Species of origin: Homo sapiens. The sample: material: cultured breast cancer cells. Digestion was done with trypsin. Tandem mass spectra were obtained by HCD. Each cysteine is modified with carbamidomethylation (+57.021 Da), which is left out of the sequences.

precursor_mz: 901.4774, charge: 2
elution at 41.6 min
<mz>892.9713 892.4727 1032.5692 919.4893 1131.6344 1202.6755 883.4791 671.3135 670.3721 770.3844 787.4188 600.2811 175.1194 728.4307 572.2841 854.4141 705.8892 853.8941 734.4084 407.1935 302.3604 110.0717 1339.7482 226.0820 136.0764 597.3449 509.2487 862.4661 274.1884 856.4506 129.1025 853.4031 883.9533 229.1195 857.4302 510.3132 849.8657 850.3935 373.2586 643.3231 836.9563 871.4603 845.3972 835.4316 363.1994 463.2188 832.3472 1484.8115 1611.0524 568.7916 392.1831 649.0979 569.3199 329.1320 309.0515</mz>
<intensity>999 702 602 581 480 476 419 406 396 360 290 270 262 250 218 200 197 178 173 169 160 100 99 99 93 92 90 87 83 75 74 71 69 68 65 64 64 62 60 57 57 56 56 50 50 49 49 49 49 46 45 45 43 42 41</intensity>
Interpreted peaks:
y1	175.1194
y2	274.1884
y3	373.2586
y4	510.3132
y5	597.3449
y6	734.4084
y7	862.4661
y8	919.4893
y9	1032.5692
y10	1131.6344
y11	1202.6755
y12	1339.7482
y12(2+)	670.3721
y13(2+)	705.8892
y14(2+)	787.4188
y15(2+)	836.9563
b2	229.1195
b3	392.1831
b4	463.2188
b5	600.2811
b6	671.3135
b7	770.3844
b8	883.4791
a5	572.2841
a6	643.3231
precursor-18(2+)	892.4727
precursor-17(2+)	892.9713
Imm-H	110.0717
Imm-Y	136.0764
Ranked matches:
1) EVYAHAVLGQHSHVVR (99%)
Formula: C80H124N26O22; Theoretical neutral mass: 1800.9383 Da; Precursor error: +1.1 ppm; Intensity explained: 78%; Cleavages seen: 15 of 15; Source protein: Wee1-like protein kinase (WEE1, P30291); Position in protein: 346-361; Protein's organism: Homo sapiens; Precursor neutral mass: 1800.940 Da